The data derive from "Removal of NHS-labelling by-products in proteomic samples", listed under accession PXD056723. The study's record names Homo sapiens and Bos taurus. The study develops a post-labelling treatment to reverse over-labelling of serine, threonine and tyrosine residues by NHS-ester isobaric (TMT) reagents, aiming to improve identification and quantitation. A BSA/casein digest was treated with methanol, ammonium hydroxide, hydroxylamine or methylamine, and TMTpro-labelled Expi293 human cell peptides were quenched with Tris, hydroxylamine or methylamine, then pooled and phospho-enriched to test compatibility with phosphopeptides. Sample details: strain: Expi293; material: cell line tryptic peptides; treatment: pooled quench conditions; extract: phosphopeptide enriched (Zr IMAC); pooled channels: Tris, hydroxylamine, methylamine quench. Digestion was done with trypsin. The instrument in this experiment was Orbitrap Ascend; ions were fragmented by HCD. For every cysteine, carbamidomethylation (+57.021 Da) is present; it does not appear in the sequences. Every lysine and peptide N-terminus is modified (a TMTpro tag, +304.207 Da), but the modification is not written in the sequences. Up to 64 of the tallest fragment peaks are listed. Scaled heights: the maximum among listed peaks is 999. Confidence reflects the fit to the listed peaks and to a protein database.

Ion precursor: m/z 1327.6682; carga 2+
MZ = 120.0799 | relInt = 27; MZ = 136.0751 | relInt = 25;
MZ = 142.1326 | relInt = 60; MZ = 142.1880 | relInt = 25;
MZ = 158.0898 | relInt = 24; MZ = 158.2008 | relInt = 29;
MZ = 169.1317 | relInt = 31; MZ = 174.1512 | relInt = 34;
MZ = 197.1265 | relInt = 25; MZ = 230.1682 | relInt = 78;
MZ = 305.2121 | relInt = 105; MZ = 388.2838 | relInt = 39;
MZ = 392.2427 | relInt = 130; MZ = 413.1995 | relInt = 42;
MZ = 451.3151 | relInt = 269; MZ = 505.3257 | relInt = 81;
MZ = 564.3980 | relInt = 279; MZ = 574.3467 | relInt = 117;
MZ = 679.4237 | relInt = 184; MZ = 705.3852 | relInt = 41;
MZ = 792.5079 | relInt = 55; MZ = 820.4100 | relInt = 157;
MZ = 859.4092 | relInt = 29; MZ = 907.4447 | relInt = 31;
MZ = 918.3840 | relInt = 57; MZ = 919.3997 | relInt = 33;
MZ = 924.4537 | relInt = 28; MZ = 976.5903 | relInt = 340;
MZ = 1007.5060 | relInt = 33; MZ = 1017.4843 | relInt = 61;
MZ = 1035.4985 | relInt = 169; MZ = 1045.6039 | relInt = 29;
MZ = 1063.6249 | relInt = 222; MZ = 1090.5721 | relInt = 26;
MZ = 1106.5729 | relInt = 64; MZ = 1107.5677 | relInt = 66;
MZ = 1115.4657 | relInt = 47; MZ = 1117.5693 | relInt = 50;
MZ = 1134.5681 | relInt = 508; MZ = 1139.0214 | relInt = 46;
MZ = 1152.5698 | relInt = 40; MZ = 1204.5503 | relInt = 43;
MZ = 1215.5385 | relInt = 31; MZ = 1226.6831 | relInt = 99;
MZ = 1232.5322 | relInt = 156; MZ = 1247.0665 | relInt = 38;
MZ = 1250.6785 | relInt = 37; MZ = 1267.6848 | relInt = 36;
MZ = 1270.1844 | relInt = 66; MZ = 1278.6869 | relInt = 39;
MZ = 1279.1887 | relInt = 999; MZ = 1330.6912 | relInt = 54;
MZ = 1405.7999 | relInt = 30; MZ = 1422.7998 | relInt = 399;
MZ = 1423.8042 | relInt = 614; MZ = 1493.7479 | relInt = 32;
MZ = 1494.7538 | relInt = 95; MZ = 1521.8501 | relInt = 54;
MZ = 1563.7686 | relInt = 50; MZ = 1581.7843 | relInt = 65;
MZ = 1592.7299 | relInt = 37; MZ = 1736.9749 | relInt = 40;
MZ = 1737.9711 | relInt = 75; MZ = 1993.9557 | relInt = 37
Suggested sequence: SLS(+79.97)MDSQVPVYSPSIDLK [0.99]
PTMs: phosphorylation on S3; Cleavages seen: 11 of 17; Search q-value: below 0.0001; Protein: Zinc finger and BTB domain-containing protein 21 (ZBTB21, Q9ULJ3); Protein positions: 343-360; Species: Homo sapiens; Observed mass: 2653.322 Da; Stretches of unproven order: S3-D5, S6-V8, P9-V10, P13-S14
Assigned peaks:
- Imm-Y, 136.0751
- int. VP-CO, 169.1317
- int. VP, 197.1265
- whole tag, 305.2121
- b1, 392.2427
- int. PSID, 413.1995
- y1, 451.3151
- b2, 505.3257
- y2, 564.3980
- b3-H3PO4, 574.3467
- y3, 679.4237
- b4-H3PO4, 705.3852
- y4, 792.5079
- b5-H3PO4, 820.4100
- b6-H3PO4, 907.4447
- b5, 918.3840
- y6, 976.5903
- b7-H3PO4, 1035.4985
- y7-H2O, 1045.6039
- y7, 1063.6249
- b7-H2O, 1115.4657
- b8-H3PO4, 1134.5681
- a8, 1204.5503
- y8, 1226.6831
- b8, 1232.5322
- prec-H3PO4^2, 1278.6869
- b10-H3PO4, 1330.6912
- y10, 1422.7998
- y10 isotope, 1423.8042
- b11-H3PO4, 1493.7479